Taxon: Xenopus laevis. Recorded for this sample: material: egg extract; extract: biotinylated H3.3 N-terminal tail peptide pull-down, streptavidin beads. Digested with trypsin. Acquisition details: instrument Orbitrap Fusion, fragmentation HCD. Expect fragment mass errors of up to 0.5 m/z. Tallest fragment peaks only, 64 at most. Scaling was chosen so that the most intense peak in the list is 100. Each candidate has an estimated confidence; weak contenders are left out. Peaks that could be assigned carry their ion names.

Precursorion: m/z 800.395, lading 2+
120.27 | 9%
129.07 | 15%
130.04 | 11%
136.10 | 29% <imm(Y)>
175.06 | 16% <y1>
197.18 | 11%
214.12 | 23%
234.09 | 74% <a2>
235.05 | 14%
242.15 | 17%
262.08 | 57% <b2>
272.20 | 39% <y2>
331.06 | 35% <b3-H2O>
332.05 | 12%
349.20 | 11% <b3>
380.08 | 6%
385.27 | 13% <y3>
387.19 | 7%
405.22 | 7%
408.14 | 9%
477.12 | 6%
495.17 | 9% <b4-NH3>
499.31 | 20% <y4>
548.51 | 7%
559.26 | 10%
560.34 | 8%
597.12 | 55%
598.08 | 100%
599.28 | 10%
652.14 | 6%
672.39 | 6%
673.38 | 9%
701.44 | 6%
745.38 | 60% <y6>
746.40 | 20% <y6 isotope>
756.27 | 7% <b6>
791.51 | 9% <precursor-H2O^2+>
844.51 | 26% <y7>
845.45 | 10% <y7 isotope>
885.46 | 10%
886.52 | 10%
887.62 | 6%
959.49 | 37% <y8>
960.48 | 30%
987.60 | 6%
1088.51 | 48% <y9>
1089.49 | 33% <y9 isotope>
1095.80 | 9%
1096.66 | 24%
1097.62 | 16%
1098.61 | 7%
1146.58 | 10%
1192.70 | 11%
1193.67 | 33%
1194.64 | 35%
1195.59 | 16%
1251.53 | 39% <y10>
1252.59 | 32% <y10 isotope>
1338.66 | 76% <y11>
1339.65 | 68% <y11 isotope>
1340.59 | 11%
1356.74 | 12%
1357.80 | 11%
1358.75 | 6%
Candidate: NFSYEDVFVNIPR [firm, 99%]
Modifications: none; Monoisotopic mass: 1598.7729 Da; Bonds covered: 10 of 12; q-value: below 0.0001; Neutral mass: 1598.775 Da; Residues the ladder does not order: N1-F2, F8-V9